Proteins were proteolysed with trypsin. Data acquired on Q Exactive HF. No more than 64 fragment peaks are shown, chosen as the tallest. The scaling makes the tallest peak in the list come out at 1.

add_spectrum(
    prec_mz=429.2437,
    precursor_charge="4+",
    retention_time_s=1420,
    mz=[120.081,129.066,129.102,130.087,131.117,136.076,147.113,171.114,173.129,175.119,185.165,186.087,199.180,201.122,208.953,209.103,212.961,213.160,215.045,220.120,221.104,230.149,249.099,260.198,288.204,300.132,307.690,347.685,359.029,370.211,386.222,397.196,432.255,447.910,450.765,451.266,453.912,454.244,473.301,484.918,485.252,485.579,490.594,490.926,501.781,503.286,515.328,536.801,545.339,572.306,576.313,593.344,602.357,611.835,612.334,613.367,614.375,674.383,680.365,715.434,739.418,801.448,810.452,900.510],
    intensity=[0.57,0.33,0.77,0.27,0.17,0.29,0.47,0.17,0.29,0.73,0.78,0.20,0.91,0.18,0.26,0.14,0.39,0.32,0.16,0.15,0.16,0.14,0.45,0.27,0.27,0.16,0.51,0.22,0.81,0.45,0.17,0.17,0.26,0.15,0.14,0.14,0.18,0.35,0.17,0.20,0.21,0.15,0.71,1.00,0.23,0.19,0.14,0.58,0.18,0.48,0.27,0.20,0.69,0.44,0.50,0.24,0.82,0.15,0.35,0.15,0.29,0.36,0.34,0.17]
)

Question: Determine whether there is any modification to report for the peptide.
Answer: No, nothing to report.

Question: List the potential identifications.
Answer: LIQHANVQAHSNLIR
ID confidence: 0.99

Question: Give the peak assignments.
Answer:
199.18  a2
175.12  y1
602.36  y5
612.33  y11++ 13C
370.21  y6++
611.84  y11++
680.37  y12++
810.45  y7
739.42  y6
576.31  y10++
288.20  y2
453.91  y12+++
515.33  y4

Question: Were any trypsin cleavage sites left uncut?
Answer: None were missed.

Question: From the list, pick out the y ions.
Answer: y1, y2, y4, y5, y6, y7, y10, y11 and y12.

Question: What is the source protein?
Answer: Syntaxin-binding protein 1 (STXBP2, F1MHC2), residues 425 to 439.

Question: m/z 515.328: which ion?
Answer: The signal at m/z 515.328 is annotated y4: the last 4 residues (NLIR), charge 1+.